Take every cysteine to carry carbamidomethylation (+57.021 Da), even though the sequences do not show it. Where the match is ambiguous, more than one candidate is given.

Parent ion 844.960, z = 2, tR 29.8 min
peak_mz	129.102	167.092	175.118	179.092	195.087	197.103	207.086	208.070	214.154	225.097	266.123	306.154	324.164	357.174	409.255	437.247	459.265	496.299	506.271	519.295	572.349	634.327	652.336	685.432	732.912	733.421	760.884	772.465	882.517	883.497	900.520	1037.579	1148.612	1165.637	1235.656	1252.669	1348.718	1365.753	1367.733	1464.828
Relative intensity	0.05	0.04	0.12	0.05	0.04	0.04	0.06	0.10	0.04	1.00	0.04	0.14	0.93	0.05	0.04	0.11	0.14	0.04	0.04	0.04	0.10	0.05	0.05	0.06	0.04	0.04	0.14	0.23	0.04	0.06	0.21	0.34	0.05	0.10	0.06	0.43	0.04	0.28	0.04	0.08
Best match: SHVISQHQSLLGNIR [very high]
Theoretical neutral mass: 1687.9118 Da | Share of listed intensity explained: 88% | Bond coverage: 11 of 14 | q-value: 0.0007 | Precursor neutral mass: 1687.905 Da | Peptide ends: one end was not made by the enzyme | Order taken from the database: S1-H2, G12-I14
Peak labels: 225.097 [b2], 324.164 [b3], 1252.669 [y11], 1037.579 [y9], 1365.753 [y12], 772.465 [y7], 900.520 [y8], 459.265 [y4], 306.154 [b3-H2O], 175.118 [y1], 437.247 [b4], 572.349 [y5], 1165.637 [y10], 1464.828 [y13], 685.432 [y6], 883.497 [y8-NH3], 207.086 [b2-H2O], 1148.612 [y10-NH3], 634.327 [b6-H2O], 652.336 [b6], 197.103 [a2], 506.271 [b5-H2O], 732.912 [y13²⁺], 882.517 [y8-H2O], 266.123 [internal-QH], 409.255 [a4], 1348.718 [y12-NH3], 519.295 [y9²⁺]

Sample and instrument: The sample: genotype: wild type. The proteins underwent trypsin digestion. For these spectra the fragmentation method was HCD.